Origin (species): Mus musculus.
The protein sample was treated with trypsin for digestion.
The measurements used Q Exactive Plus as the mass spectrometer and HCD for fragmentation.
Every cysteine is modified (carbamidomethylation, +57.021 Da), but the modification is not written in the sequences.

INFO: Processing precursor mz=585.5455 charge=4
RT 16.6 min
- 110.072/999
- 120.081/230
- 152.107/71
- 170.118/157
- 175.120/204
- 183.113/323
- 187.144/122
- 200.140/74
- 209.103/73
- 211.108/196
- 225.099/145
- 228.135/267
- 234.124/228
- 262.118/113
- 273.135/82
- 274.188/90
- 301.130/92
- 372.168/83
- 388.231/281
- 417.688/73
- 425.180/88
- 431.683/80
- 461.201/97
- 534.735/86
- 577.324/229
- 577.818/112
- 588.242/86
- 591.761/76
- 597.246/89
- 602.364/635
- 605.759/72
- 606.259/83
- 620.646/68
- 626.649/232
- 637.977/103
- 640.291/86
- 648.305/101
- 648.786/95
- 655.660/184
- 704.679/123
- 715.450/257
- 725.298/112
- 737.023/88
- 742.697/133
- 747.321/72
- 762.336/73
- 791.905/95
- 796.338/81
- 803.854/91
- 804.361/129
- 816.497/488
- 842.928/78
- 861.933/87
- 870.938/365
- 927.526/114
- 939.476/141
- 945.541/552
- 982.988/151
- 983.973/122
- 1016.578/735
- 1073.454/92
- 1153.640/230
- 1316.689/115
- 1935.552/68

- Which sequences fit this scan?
  1. LNFSHGTHEYHAETIK(+86.04)NVR 0.90

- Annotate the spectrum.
    110.07 H immonium
  120.08 F immonium
  175.12 y(1)
  200.14 a(2)
  209.10 int HA
  211.11 b(2)-17
  225.10 int SH
  228.14 b(2)
  234.12 int NF-28
  262.12 int NF
  273.14 int YH-28
  274.19 y(2)
  301.13 int YH
  372.17 int FSH
  388.23 y(3)
  425.18 int GTHE
  577.32 y(9)^2
  602.36 y(4)
  626.65 y(15)^3
  655.66 y(16)^3
  704.68 y(17)^3
  715.45 y(5)
  742.70 y(18)^3
  762.34 b(13)^2
  791.91 y(12)^2
  803.85 b(14)-18^2
  804.36 b(14)-18^2 iso1
  816.50 y(6)
  861.93 y(14)-18^2
  870.94 y(14)^2
  927.53 y(7)-18
  939.48 y(15)^2
  945.54 y(7)
  982.99 y(16)^2
  1016.58 y(8)
  1153.64 y(9)
  1316.69 y(10)

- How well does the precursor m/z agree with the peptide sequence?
  Calculated m/z: 585.5436; error: +3.2 ppm.

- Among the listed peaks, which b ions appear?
  b2 and b13.

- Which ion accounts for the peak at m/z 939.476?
  m/z 939.476 = y(15)^2; the last 15 residues (HGTHEYHAETIKNVR), charge 2+.

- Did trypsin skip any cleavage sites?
  None present.